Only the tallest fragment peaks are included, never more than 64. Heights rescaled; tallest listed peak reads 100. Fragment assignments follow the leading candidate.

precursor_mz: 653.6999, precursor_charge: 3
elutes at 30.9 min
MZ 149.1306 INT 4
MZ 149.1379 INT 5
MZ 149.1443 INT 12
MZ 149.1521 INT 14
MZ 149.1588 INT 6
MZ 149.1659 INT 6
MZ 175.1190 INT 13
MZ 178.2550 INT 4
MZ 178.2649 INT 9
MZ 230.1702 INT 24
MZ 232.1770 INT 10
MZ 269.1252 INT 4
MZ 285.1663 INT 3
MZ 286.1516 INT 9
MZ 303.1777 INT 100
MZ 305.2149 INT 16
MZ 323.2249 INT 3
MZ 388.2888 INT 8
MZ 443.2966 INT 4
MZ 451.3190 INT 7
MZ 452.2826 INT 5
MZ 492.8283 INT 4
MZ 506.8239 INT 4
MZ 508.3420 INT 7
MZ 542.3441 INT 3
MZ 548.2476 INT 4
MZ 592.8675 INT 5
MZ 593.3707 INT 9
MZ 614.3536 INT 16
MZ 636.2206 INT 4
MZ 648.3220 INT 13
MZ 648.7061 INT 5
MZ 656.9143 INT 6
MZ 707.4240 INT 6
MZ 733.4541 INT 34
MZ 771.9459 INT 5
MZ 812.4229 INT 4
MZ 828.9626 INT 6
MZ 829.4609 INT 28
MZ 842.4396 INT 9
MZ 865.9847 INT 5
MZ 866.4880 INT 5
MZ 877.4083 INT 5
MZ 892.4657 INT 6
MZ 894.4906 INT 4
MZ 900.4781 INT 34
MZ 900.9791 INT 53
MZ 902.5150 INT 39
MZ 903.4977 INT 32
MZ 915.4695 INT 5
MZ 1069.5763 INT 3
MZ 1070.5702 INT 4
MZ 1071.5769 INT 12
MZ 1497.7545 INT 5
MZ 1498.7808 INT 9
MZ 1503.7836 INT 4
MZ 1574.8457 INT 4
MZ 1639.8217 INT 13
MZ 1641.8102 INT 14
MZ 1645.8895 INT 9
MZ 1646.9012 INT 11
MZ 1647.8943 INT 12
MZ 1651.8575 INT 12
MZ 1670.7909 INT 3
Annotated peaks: y(1) at 175.1190; y(2) at 303.1777; b(1) at 452.2826; b(3)²⁺ at 506.8239; b(4)²⁺ at 542.3441; b(5)²⁺ at 592.8675; b(9)²⁺ at 828.9626; y(2)-H2O at 285.1663; y(2)-NH3 at 286.1516; tag ion at 305.2149
Rank 1: [+304.2071]-FK[+304.2071]QATVEEDQR
Posterior probability: 99%
Modified residues: a TMTpro tag on the N-terminus and a TMTpro tag on K2
Calculated mass: 1958.0718 Da
Precursor mass error: +3.1 ppm
Matched intensity: 22%
Protein's organism: Mus musculus
Order not fixed by the main ion series: K2-Q3, V6-D9

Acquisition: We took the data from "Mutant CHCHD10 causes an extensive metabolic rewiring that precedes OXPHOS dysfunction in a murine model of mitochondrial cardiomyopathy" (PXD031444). The biological source of the sample is Mus musculus. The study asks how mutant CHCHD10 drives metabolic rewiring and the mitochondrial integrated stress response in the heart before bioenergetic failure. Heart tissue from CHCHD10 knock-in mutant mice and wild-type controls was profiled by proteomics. Sample conditions: material: heart. Digestion was done with trypsin. Fragmentation: HCD; instrument: Orbitrap Fusion Lumos.